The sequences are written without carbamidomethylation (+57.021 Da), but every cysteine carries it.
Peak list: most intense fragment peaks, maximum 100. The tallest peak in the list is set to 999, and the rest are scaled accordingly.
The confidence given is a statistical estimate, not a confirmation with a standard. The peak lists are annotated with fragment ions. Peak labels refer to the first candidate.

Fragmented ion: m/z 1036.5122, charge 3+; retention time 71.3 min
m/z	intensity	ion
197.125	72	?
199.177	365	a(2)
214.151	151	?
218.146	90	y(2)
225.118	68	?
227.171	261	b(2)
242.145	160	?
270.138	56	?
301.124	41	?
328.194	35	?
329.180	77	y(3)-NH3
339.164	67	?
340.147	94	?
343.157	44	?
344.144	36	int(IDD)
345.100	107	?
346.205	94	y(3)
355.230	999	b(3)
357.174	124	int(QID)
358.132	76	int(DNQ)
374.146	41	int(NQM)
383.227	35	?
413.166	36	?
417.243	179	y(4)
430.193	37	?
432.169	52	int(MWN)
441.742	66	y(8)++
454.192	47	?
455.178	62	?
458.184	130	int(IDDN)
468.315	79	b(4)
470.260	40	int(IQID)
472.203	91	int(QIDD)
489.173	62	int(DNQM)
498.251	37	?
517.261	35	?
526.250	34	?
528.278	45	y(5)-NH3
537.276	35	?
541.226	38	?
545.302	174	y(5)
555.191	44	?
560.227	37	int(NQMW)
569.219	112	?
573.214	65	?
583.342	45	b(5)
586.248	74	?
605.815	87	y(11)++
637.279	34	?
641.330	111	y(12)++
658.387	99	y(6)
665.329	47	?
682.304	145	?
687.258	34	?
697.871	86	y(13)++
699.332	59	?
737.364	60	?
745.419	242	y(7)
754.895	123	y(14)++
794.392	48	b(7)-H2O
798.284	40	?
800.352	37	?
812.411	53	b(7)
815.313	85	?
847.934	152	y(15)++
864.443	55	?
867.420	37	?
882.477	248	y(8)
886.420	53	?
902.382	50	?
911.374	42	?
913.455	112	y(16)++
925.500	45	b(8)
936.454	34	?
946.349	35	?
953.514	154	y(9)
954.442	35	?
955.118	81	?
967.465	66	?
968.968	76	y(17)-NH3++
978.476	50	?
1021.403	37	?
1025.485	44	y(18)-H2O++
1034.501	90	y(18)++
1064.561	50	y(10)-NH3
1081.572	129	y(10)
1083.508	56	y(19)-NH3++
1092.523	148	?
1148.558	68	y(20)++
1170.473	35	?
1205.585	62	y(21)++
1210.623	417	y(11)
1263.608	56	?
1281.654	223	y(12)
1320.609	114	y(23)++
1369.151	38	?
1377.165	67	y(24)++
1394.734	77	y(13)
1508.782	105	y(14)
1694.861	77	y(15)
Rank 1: LIQIDDNLDNQMWNLAEQAHSIQAQAK
Est. probability: 0.99
Chemical formula: C133H211N39O45S
Monoisotopic mass: 3106.5142 Da
Mass error: +0.2 ppm
Share of listed intensity explained: 68%
Source protein: Internal virion protein (gp35, A9J7C2)
Residues: 112-138
Protein's organism: Pseudomonas phage
Neutral mass: 3106.515 Da
Cleavage: one end was not made by the enzyme
Order not fixed by the main ion series: N10-Q11, A26-K27

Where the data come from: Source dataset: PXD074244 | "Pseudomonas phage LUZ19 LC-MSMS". Sample species: Pseudomonas phage LUZ19. Proteins were proteolysed with trypsin. Instrument for these spectra: impact II.